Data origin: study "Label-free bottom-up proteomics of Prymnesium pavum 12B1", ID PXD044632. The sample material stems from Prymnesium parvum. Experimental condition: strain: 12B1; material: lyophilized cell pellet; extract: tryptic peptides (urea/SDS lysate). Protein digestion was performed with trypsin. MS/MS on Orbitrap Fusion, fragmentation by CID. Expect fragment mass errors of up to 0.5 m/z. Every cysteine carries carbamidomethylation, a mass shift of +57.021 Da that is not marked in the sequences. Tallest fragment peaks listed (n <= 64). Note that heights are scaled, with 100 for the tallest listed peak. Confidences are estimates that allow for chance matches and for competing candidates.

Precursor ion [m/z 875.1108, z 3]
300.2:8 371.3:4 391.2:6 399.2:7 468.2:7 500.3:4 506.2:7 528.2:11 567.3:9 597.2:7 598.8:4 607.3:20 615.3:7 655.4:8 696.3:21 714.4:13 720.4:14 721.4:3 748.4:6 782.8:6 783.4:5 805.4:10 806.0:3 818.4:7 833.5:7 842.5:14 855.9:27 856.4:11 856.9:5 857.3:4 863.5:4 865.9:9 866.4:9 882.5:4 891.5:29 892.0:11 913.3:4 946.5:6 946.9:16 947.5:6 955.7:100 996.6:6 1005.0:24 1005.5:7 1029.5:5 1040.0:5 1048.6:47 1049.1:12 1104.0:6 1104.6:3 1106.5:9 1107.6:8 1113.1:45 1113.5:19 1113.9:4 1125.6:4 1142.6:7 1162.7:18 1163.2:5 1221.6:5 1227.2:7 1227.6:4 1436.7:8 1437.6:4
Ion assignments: [(300.2, "b3"), (371.3, "a4"), (399.2, "b4"), (500.3, "a5"), (528.2, "b5"), (598.8, "y12++"), (615.3, "b6"), (655.4, "y13++"), (696.3, "b7-H2O"), (714.4, "b7"), (748.4, "y15++"), (805.4, "y16++"), (818.4, "y9"), (842.5, "b8"), (855.9, "y17++"), (882.5, "y18-H2O++"), (891.5, "y18++"), (946.5, "y19-H2O++"), (955.7, "y19++"), (1005.0, "y20++"), (1048.6, "y21++"), (1113.1, "y22++"), (1162.7, "y23++"), (1227.2, "y24++")]
Possible sequences:
1. VAEVESVQATNSVIQLHGGGTTNPSK, probability 99%
Formula: C110H183N33O41
Matched intensity: 60%
Backbone bonds with an ion: 13 of 25
Source protein: PBP domain-containing protein (AB1Y20_002553, A0AB34J9D1)
Protein positions: 416-441
Observed mass: 2622.311 Da
Order taken from the database: V1-A2, S12-V13, Q15-H17, G18-K26